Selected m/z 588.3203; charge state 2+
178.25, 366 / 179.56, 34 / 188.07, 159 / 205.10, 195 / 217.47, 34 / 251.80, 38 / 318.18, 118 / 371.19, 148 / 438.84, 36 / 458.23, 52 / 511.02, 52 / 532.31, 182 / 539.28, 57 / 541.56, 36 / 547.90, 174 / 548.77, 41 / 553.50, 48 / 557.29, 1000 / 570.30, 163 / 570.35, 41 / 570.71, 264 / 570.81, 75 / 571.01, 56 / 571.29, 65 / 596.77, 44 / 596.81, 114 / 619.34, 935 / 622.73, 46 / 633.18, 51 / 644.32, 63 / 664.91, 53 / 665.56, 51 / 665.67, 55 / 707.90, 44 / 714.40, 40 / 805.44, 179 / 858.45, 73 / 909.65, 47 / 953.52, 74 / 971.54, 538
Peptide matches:
1. GLAESVSTLIW (prob. 99%)
Modifications: none
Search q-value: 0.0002
Source protein: IST1 homolog (IST1, P53990)
Position in protein: 95-105
Organism: Homo sapiens
Observed mass: 1174.626 Da
Matched peaks:
* 205.10 = y1
* 318.18 = y2
* 371.19 = b4
* 458.23 = b5
* 532.31 = y4
* 539.28 = b6-H2O
* 557.29 = b6
* 619.34 = y5
* 644.32 = b7
* 805.44 = y7
* 858.45 = b9
* 953.52 = b10-H2O
* 971.54 = b10

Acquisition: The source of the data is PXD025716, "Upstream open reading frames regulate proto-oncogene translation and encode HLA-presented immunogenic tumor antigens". The sample material stems from Homo sapiens. The sample: material: CD34-enriched hematopoietic progenitor cells from mobilized blood; clinical group: benign (no hematological malignancy); extract: HLA class I peptides (W6/32 immunoaffinity); method: nano-LC-MS/MS, Orbitrap Fusion Lumos, CID, positive. The peptides were analyzed without enzymatic digestion. Fragmentation mode: CID.